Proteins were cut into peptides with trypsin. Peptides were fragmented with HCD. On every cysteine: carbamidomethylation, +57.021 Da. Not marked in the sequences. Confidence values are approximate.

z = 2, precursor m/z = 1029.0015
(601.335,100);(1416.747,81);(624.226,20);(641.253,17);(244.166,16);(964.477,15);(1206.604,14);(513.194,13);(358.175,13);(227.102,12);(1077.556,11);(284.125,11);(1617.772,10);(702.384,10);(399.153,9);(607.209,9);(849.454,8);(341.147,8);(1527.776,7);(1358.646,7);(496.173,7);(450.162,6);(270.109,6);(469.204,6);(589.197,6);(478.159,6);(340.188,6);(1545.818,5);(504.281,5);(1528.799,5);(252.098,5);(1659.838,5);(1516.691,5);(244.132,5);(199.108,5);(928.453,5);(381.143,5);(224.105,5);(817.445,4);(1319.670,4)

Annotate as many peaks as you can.
mz,ion
199.108,int(TP)
227.102,int(PE)
244.166,y2
252.098,b3-H2O
270.109,b3
284.125,int(GPE)
340.188,int(PIE)
341.147,int(PEN)
358.175,int(PPY)
381.143,b4-H2O
399.153,b4
469.204,int(PENQ)
496.173,b5-NH3
504.281,y4
513.194,b5
601.335,y5
624.226,b6-NH3
641.253,b6
702.384,y6
849.454,y7
964.477,y8
1077.556,y9
1206.604,y10
1416.747,y12
1527.776,y13-NH3

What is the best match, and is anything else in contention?
DGPENQPIEIDFTPPYPK (prob. 0.99)

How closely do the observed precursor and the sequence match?
The theoretical value, m/z 1028.9967, yields a relative error of +4.6 ppm.